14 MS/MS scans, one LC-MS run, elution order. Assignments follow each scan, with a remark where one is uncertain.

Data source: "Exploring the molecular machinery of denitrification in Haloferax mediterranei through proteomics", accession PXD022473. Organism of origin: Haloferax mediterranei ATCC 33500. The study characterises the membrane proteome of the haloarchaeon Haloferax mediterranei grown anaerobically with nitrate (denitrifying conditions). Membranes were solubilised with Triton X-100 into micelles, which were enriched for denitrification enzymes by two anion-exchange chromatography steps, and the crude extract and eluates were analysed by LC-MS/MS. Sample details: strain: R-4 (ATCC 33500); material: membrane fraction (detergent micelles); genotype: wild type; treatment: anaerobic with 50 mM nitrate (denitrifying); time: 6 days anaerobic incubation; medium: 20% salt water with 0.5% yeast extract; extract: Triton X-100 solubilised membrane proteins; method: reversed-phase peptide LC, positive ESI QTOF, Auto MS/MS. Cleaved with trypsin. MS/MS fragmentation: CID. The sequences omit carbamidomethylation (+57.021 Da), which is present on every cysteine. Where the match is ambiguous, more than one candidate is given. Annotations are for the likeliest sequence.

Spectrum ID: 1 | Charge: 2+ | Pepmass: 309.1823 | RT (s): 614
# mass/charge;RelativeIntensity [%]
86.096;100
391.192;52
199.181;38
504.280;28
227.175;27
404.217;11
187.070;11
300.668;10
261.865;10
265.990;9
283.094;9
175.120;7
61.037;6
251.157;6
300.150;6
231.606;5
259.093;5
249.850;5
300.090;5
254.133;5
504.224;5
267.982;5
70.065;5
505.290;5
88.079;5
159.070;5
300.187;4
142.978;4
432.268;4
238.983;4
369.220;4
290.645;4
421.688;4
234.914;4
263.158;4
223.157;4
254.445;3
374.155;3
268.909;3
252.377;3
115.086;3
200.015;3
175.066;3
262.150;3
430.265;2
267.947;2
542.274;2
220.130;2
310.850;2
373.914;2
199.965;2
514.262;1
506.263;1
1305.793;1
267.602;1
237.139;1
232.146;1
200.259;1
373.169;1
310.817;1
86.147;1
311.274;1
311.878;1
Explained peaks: nothing assigned
Best match: no reliable match
Observed mass: 616.350 Da

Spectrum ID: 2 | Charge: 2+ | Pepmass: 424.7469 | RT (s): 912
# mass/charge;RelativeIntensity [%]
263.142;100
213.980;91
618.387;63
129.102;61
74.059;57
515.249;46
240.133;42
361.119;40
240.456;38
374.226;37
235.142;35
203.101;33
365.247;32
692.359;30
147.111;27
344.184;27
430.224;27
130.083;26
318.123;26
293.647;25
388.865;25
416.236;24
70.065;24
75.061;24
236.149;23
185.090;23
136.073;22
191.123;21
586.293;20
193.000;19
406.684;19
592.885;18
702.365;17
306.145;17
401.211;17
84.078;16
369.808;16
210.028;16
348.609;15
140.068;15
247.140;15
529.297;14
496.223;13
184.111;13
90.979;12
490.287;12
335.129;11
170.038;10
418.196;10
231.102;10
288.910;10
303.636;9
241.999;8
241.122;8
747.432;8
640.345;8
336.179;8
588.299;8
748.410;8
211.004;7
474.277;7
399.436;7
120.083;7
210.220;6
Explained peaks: nothing assigned
Best match: unknown
Observed mass: 847.479 Da

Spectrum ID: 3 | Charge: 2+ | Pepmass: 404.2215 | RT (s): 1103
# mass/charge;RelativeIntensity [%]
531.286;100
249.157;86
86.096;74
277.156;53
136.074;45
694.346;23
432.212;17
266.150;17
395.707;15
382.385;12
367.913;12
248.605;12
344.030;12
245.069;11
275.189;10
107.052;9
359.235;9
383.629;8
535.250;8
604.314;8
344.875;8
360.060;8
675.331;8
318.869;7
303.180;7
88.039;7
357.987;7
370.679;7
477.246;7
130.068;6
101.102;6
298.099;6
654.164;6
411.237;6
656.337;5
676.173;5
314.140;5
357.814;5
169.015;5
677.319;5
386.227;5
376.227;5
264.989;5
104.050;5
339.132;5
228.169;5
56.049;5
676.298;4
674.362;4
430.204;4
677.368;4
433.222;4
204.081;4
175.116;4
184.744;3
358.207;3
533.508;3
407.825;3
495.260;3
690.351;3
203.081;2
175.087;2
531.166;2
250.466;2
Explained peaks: nothing assigned
Best match: unassigned
Observed mass: 806.428 Da

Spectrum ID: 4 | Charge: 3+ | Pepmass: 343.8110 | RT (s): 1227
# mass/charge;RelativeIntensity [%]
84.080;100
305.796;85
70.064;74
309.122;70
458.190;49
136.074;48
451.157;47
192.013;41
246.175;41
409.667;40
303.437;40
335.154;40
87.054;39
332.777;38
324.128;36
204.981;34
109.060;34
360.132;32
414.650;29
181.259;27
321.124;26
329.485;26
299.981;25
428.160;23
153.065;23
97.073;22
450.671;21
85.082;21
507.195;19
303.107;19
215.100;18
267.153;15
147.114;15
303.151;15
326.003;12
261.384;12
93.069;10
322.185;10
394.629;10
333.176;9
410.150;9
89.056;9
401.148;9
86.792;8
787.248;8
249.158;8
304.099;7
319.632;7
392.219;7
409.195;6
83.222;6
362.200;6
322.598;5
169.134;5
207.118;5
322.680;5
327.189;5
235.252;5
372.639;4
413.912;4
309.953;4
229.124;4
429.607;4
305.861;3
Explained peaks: nothing assigned
Best match: unidentified
Observed mass: 1028.411 Da

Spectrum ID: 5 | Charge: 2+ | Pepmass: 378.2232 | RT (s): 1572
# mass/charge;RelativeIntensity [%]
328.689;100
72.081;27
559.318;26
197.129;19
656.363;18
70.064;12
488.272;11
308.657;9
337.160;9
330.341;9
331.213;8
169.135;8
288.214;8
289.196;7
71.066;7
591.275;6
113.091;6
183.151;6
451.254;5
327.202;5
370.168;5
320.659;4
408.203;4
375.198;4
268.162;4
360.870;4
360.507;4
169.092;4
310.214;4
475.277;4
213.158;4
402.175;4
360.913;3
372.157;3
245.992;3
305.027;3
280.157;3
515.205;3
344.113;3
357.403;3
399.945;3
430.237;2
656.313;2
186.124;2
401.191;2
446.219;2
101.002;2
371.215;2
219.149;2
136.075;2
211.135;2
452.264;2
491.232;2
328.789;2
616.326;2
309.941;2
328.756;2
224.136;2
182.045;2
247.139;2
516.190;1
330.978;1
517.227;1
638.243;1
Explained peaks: nothing assigned
Best match: unknown
Observed mass: 754.432 Da

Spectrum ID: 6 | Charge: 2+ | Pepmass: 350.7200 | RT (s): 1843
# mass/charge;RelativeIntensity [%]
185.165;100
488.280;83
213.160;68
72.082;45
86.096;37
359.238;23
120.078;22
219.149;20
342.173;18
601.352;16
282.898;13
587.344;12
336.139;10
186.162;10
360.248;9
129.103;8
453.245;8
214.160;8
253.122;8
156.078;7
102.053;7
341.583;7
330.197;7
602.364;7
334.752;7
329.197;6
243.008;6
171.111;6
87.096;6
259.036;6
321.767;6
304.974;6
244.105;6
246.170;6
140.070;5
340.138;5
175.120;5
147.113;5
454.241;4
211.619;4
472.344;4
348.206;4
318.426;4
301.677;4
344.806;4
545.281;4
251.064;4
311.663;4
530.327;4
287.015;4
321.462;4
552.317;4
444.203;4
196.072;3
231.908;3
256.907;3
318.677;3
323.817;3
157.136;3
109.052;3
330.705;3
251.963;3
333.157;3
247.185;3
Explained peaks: nothing assigned
Best match: none found
Observed mass: 699.425 Da

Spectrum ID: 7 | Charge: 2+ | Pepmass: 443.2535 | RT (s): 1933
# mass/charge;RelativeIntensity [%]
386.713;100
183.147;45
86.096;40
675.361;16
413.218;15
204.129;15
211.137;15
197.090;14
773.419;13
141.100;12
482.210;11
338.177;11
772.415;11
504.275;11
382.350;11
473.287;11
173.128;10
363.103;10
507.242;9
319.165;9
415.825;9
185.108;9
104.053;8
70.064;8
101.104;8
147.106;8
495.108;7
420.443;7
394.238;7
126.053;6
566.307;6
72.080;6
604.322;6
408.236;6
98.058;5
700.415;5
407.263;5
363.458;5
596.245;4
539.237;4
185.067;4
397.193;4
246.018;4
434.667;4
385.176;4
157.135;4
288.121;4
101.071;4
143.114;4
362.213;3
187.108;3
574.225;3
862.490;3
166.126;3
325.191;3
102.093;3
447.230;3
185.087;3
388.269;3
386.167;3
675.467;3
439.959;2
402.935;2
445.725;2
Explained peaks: nothing assigned
Best match: no confident match
Observed mass: 884.492 Da

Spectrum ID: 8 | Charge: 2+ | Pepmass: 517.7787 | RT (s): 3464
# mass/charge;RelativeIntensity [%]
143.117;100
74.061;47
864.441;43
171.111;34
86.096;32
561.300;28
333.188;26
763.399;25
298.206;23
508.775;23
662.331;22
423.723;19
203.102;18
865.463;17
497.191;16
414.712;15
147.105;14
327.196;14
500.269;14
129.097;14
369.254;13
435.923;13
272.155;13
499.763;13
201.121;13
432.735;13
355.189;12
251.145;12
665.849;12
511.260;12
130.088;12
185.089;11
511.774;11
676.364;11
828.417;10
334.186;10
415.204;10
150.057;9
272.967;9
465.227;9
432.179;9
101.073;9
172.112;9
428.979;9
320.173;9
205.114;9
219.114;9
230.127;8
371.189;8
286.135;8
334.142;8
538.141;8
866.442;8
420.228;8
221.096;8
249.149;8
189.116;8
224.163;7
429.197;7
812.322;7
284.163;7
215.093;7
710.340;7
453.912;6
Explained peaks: nothing assigned
Best match: no reliable match
Observed mass: 1033.543 Da

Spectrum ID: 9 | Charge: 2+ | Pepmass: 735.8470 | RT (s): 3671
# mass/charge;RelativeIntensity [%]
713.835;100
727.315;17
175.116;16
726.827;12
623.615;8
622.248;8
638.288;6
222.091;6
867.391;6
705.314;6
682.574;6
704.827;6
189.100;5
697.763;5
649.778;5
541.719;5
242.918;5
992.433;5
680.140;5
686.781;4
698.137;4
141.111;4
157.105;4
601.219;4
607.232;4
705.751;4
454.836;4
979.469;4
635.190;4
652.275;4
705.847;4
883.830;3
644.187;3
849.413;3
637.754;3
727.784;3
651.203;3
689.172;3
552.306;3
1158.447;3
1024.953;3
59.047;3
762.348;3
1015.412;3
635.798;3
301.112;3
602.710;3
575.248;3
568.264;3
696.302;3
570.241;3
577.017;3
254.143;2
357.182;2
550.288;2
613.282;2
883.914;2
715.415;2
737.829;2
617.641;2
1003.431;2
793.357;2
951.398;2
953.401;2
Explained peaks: nothing assigned
Best match: unassigned
Observed mass: 1469.679 Da

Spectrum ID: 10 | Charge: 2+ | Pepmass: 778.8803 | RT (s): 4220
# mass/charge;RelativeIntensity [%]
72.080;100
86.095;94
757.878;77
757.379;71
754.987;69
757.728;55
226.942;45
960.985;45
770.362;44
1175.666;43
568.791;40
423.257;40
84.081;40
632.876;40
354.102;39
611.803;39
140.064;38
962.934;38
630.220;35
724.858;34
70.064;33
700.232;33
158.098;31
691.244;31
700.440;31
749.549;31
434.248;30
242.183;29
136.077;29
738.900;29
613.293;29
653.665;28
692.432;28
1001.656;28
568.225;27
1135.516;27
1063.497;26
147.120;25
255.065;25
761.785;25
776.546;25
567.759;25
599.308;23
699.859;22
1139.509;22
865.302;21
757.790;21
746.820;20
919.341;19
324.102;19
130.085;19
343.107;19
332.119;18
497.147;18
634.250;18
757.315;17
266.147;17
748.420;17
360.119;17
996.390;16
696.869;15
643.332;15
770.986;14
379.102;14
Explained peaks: nothing assigned
Best match: unidentified
Observed mass: 1555.746 Da

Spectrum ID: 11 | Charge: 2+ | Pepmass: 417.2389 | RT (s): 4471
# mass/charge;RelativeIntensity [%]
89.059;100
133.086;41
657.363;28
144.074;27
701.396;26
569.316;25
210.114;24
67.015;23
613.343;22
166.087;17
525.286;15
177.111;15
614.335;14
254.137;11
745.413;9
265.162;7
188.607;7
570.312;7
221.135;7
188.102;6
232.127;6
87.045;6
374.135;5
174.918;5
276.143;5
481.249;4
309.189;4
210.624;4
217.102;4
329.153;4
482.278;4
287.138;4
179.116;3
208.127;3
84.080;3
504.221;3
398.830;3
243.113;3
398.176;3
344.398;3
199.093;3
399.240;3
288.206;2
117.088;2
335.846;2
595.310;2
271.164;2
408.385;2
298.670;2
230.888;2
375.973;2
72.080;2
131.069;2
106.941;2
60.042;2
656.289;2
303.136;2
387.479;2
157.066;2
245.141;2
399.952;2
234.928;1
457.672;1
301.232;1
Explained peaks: nothing assigned
Best match: no peptide assigned
Observed mass: 832.463 Da

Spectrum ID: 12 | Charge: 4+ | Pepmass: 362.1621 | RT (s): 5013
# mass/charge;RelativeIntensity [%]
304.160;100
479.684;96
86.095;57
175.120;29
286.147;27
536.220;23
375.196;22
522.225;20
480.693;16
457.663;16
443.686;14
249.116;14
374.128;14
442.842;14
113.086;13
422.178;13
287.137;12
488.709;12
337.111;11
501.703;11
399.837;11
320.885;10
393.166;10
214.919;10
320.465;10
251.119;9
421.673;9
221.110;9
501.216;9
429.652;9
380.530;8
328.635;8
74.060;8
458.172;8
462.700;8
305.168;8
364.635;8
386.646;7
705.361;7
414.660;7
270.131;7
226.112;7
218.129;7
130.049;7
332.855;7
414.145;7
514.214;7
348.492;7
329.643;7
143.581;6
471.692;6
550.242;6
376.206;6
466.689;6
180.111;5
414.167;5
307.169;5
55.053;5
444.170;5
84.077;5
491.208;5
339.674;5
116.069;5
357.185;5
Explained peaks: nothing assigned
Best match: no reliable match
Observed mass: 1444.619 Da

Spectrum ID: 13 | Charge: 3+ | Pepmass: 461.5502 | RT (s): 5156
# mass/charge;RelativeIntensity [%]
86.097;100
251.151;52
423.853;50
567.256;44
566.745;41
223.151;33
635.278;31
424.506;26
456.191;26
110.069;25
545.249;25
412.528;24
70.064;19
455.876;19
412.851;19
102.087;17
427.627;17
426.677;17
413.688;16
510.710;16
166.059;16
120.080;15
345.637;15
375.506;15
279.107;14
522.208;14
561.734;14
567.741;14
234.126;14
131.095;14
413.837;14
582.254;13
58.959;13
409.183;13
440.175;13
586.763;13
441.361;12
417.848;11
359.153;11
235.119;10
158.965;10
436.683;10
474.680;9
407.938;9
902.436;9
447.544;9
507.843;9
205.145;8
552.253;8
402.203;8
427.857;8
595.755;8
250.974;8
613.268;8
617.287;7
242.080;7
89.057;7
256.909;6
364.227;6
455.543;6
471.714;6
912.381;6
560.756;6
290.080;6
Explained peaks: nothing assigned
Best match: unknown
Observed mass: 1381.629 Da

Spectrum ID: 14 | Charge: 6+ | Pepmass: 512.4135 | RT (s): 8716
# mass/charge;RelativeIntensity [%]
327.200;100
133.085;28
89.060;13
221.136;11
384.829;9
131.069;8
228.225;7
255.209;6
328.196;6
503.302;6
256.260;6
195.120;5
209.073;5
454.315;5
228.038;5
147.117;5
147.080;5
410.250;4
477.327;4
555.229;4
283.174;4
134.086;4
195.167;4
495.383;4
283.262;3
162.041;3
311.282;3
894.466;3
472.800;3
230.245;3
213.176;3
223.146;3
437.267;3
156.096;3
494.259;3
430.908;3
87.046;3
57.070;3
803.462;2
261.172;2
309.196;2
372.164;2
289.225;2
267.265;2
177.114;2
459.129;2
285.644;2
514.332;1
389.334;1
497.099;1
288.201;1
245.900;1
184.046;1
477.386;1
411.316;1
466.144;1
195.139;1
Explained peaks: nothing assigned
Best match: no reliable match
Observed mass: 3068.437 Da